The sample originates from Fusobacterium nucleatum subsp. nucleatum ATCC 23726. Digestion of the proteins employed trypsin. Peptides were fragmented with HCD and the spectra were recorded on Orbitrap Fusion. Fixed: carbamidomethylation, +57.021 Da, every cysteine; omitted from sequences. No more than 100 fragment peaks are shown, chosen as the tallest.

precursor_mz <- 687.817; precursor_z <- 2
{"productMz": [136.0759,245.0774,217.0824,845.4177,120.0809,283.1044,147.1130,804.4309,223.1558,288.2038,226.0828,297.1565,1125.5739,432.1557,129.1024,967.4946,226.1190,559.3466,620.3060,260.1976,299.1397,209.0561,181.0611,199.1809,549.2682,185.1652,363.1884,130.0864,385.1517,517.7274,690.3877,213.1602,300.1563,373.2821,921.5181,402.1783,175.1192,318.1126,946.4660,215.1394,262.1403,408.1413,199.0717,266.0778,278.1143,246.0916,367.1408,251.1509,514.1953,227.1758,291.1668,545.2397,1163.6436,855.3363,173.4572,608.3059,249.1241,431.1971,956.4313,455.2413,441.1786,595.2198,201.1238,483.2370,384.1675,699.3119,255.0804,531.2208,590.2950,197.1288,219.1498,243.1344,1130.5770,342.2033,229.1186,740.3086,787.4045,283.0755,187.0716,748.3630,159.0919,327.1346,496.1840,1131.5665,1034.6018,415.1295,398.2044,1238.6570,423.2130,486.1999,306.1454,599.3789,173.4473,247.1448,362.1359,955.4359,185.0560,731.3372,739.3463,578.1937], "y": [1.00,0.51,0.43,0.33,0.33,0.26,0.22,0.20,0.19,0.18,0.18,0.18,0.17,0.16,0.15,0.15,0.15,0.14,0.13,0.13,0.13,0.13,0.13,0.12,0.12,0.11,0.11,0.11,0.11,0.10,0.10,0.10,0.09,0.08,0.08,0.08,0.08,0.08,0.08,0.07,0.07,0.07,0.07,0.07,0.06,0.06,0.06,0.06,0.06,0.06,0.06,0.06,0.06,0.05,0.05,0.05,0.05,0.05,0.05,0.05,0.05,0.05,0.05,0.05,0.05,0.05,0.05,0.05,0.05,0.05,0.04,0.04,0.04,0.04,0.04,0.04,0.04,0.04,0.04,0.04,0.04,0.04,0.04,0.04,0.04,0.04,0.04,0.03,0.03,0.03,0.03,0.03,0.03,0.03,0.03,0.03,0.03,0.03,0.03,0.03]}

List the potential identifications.
DEYYNMGEIIK (confidence 99%)

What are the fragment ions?
136.0759 imm. Y; 245.0774 b2; 217.0824 a2; 147.1130 y1; 804.4309 y7; 432.1557 internal-NMGE; 129.1024 y1-H2O; 967.4946 y8; 559.3466 y5; 260.1976 y2; 130.0864 y1-NH3; 690.3877 y6; 300.1563 internal-GEI; 373.2821 y3; 318.1126 internal-MGE; 408.1413 b3; 431.1971 internal-MGEI; 441.1786 internal-YYN; 787.4045 y7-NH3

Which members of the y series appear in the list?
y1, y2, y3, y5, y6, y7 and y8.

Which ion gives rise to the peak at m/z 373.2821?
m/z: 373.2821 | Ion: y3 | Description: the last 3 residues (IIK), charge 1+

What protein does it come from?
Peptidase T (pepT, P58794), residues 322 to 332.